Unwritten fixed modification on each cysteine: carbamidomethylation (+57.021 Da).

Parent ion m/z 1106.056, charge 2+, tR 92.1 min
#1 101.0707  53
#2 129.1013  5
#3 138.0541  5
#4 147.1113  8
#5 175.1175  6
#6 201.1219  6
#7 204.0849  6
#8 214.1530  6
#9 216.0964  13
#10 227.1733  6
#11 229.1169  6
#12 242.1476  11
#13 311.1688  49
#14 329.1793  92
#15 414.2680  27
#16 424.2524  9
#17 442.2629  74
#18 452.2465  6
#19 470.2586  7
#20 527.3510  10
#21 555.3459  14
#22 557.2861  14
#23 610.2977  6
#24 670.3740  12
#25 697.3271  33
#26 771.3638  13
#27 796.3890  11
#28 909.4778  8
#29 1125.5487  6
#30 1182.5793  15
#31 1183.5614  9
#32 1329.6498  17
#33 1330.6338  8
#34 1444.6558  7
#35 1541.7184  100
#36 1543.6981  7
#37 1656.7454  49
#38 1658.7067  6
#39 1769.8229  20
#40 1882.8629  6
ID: LSQIIDPDFGTDIVSCGFVK
ID confidence: 99%
Lower-ranked matches: none in contention
PTMs: only the fixed ones; Chemical formula: C99H155N23O32S; Calculated mass: 2210.0929 Da; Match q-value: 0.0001; Observed mass: 2210.097 Da; Order not fixed by the main ion series: L1-S2, T11-D12, C16-V19
Fragment ions: {"y14": 1541.7184, "b3": 329.1793, "b4": 442.2629, "Q immonium": 101.0707, "b3-H2O": 311.1688, "y15": 1656.7454, "y6": 697.3271, "a4": 414.2680, "y16": 1769.8229, "y12": 1329.6498, "y11": 1182.5793, "b5": 555.3459, "int(SQ)": 216.0964, "y14++": 771.3638, "b6": 670.3740, "int(QI)": 242.1476, "y7": 796.3890, "a5": 527.3510, "b4-H2O": 424.2524, "y1": 147.1113, "y8": 909.4778, "y13": 1444.6558, "int(QIID)": 470.2586, "y5": 610.2977, "int(QI-CO)": 214.1530, "int(II)": 227.1733, "y10": 1125.5487, "int(ID)": 229.1169, "b2": 201.1219, "y1-H2O": 129.1013}

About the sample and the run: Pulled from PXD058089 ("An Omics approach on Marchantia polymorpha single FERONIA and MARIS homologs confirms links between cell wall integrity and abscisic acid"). Organism: Marchantia polymorpha. The sample: run type: fraction series; material: thallus with rhizoids; pooled conditions: Tak-1, Tak-2, Mpfer-1, Mpmri-1; extract: strong cation exchange fractionation; fraction: SCX fraction 5. The proteins were cleaved with trypsin. Run on Q Exactive Plus, fragmented with HCD.